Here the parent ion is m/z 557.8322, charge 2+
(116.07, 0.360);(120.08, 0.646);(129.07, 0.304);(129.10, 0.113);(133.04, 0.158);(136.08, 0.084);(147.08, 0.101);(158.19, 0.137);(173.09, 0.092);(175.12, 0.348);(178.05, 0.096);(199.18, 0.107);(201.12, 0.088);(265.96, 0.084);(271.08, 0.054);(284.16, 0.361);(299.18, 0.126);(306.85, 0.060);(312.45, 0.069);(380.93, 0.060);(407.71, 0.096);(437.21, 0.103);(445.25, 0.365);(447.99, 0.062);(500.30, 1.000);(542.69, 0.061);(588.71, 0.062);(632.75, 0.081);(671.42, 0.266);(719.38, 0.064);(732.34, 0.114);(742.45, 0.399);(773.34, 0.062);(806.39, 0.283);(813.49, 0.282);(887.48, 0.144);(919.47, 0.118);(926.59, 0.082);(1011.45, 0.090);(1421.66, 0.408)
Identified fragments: y(1) +R at 175.12 | y(4) +AAQ at 445.25 | y(6) +LI at 671.42 | y(7) +A at 742.45 | y(8) +A at 813.49 | b(3)-H2O at 284.16
Ranking:
1) STLAALIAAQR (confident, 99%)
PTMs: none; Error: -0.7 ppm; Bond coverage: 5 of 10; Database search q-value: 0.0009; Protein: Ribonucleoprotein PTB-binding 2 (RAVER2, Q9HCJ3); Residues: 315-325; Protein's organism: Homo sapiens; Observed mass: 1113.650 Da; Order not shown by the fragments: S1-L3, A8-Q10

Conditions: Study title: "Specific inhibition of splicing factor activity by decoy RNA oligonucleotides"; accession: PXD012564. The sample was sourced from Homo sapiens. The sample: strain: HEK293; material: nuclear extract; extract: biotinylated RNA oligonucleotide pull-down. Digestion enzyme: trypsin. Instrument for these spectra: Q Exactive. The software merged each recognised isotope cluster into one peak at charge 1.